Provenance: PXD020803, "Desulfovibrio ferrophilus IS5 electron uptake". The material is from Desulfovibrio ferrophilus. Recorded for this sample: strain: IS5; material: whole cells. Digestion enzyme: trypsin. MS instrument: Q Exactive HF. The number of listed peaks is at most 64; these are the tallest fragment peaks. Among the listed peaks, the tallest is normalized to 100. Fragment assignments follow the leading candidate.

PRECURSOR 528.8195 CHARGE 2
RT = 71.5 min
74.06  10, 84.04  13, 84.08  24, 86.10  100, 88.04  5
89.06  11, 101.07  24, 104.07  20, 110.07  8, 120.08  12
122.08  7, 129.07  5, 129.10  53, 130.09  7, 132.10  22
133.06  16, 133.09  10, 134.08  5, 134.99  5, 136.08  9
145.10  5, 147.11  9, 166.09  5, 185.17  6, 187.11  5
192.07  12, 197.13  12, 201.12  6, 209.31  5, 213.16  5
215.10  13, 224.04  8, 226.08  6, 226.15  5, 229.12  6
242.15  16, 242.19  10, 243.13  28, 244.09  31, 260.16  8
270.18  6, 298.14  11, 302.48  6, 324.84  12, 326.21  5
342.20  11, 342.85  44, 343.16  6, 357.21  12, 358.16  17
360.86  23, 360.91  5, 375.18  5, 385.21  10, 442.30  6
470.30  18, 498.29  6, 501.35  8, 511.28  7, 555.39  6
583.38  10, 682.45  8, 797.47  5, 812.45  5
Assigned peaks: [(84.04, "immonium Q-NH3"), (84.08, "immonium K-NH3"), (86.10, "immonium L/I"), (88.04, "immonium D"), (101.07, "immonium Q"), (132.10, "y1"), (242.15, "y2-H2O"), (242.19, "b2"), (243.13, "y2-NH3"), (260.16, "y2"), (342.20, "int. DII"), (343.16, "int. VDQ"), (357.21, "b3"), (358.16, "y3-NH3"), (375.18, "y3"), (442.30, "a4"), (470.30, "b4"), (555.39, "a5"), (583.38, "b5"), (682.45, "b6"), (797.47, "b7")]
Ranked matches: {"IKDIIVDQL": 0.99}
Monoisotopic mass: 1055.6227 Da | Share of listed intensity explained: 43% | Bonds covered: 7 of 8 | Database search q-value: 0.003 | Species: Desulfovibrio ferrophilus | Observed mass: 1055.624 Da | Specificity: one end was not made by the enzyme | Residues whose order the peaks leave open: I1-K2